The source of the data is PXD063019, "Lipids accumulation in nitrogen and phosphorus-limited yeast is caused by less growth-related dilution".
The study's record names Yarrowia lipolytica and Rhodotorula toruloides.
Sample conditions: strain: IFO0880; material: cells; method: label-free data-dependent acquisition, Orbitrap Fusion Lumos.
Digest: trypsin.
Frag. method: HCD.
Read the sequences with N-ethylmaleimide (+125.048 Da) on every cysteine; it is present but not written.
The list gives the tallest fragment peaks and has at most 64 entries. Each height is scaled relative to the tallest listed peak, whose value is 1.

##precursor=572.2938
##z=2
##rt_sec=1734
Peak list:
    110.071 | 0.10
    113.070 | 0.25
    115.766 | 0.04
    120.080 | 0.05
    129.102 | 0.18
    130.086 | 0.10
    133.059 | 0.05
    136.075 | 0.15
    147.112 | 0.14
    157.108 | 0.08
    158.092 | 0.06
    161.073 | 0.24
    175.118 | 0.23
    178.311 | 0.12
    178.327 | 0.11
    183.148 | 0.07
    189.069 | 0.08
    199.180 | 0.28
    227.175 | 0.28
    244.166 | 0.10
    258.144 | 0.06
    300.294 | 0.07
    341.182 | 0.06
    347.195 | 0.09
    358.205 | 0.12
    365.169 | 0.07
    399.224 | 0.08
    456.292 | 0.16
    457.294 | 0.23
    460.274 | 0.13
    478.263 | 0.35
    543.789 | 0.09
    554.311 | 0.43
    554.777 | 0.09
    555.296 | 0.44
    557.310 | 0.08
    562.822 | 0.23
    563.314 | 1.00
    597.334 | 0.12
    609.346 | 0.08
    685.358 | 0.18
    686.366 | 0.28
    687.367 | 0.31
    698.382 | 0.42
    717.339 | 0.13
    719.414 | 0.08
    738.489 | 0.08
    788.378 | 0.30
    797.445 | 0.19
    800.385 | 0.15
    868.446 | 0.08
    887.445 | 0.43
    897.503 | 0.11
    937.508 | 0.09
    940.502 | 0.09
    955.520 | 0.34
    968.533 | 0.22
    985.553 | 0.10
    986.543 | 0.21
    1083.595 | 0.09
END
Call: GMGTVTHIAEK
Probability: 0.99
PTMs: none; Molecular formula: C48H82N14O16S; Monoisotopic mass: 1142.5754 Da; Precursor error: -2.1 ppm; Share of listed intensity explained: 28%; Backbone bonds with an ion: 9 of 10; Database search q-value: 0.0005; Precursor neutral mass: 1142.573 Da
Assigned peaks:
m/z 147.112: y1 +K
m/z 347.195: y3 +AE
m/z 460.274: y4 +I
m/z 597.334: y5 +H
m/z 698.382: y6 +T
m/z 797.445: y7 +V
m/z 399.224: y7²⁺
m/z 955.520: y9 +GT
m/z 478.263: y9²⁺
m/z 543.789: y10²⁺ +M
m/z 189.069: b2 +GM
m/z 868.446: b9
m/z 129.102: y1-H2O
m/z 130.086: y1-NH3
m/z 258.144: y2-H2O
m/z 341.182: y6-NH3²⁺
m/z 937.508: y9-H2O
m/z 161.073: a2
m/z 110.071: immonium H